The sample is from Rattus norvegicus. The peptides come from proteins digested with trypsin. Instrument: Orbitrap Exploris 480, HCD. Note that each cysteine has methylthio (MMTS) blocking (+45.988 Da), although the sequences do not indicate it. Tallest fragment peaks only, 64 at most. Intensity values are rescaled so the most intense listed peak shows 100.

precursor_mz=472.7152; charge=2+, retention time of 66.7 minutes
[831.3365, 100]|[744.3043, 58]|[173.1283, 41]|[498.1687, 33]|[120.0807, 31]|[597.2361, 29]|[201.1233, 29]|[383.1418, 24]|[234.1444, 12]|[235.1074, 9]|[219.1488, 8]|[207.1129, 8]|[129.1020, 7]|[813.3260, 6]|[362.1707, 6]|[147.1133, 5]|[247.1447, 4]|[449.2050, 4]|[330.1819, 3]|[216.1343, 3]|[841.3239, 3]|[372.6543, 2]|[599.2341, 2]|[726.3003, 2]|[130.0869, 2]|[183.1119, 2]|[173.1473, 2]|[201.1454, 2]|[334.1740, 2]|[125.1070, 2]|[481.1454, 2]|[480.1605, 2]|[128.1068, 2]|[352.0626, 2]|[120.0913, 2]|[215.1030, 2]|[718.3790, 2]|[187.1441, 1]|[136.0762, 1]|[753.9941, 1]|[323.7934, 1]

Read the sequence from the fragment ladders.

The precursor has m/z 472.7152 and charge 2+, which gives a neutral mass of 943.416 Da.

y ions in order from the C-terminus, measured from water plus a proton (19.018):
y1 147.1133: +128.0955 = K
y2 234.1444: +87.0311 = S
y3 383.1418: +148.9974 = C(+45.99)
y4 498.1687: +115.0269 = D
y5 597.2361: +99.0674 = V
y6 744.3043: +147.0682 = F
y7 831.3365: +87.0322 = S
Beyond the last y ion, up to the whole peptide (MH+): 113.09 = L/I

The peptide matched here is ISFVDCSK; its mass is calculated as 943.414 Da. Note that the steps do not separate L from I.

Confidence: high, 99%
Peak assignments:
| m/z | ion |
|---|---|
| 120.0807 | Imm-F |
| 129.1020 | y1-H2O |
| 130.0869 | y1-NH3 |
| 147.1133 | y1 |
| 173.1283 | a2 |
| 183.1119 | b2-H2O |
| 201.1233 | b2 |
| 207.1129 | SF-CO internal |
| 215.1030 | VD internal |
| 216.1343 | y2-H2O |
| 219.1488 | FV-CO internal |
| 234.1444 | y2 |
| 235.1074 | SF internal |
| 247.1447 | FV internal |
| 330.1819 | b3-H2O |
| 334.1740 | SFV internal |
| 352.0626 | DCS internal |
| 362.1707 | FVD internal |
| 372.6543 | y6++ |
| 383.1418 | y3 |
| 449.2050 | SFVD internal |
| 480.1605 | y4-H2O |
| 481.1454 | y4-NH3 |
| 498.1687 | y4 |
| 597.2361 | y5 |
| 726.3003 | y6-H2O |
| 744.3043 | y6 |
| 813.3260 | y7-H2O |
| 831.3365 | y7 |